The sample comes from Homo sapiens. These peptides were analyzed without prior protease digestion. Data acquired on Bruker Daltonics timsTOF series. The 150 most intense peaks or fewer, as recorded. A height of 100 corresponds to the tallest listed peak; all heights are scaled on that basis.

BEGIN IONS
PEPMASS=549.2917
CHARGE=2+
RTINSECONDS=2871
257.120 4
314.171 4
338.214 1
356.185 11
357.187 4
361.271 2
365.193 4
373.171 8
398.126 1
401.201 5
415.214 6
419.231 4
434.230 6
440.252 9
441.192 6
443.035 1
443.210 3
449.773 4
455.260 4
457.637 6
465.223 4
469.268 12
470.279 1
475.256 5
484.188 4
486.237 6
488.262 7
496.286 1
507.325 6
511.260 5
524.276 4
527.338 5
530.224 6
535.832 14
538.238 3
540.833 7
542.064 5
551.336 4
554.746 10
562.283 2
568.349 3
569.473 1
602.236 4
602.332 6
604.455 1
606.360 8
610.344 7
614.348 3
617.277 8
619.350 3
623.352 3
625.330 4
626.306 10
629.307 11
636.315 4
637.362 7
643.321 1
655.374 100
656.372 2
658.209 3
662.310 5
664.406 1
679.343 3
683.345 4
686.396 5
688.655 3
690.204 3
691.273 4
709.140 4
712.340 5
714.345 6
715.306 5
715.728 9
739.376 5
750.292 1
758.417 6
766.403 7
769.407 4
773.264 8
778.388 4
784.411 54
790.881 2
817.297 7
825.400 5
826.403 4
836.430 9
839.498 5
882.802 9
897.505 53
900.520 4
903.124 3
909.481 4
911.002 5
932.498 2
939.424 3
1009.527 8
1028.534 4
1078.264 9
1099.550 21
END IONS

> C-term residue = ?
Leucine or isoleucine, i.e. L/I.

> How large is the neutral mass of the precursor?
Result 1096.569 Da; calc: (m/z − 1.00728) × 2.

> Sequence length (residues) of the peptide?
10 residues in total.

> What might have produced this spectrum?
* AELESVLSHL (99%)

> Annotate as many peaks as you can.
{"314.171": "b3", "356.185": "y3", "357.187": "y3 isotope", "415.214": "a4", "440.252": "y8-H2O++", "443.210": "b4", "469.268": "y4", "470.279": "y4 isotope", "530.224": "b5", "568.349": "y5", "629.307": "b6", "637.362": "y6-H2O", "655.374": "y6", "656.372": "y6 isotope", "766.403": "y7-H2O", "784.411": "y7", "897.505": "y8"}

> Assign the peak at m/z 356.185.
Ion y3 is the peak at m/z 356.185: the last 3 residues (SHL), charge 1+.

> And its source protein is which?
MAD2L1-binding protein (MAD2L1BP, Q15013), residues 129 to 138.

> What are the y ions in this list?
y3, y4, y5, y6, y7 and y8.

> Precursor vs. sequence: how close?
m/z (calc) = 549.2955; error = -6.9 ppm.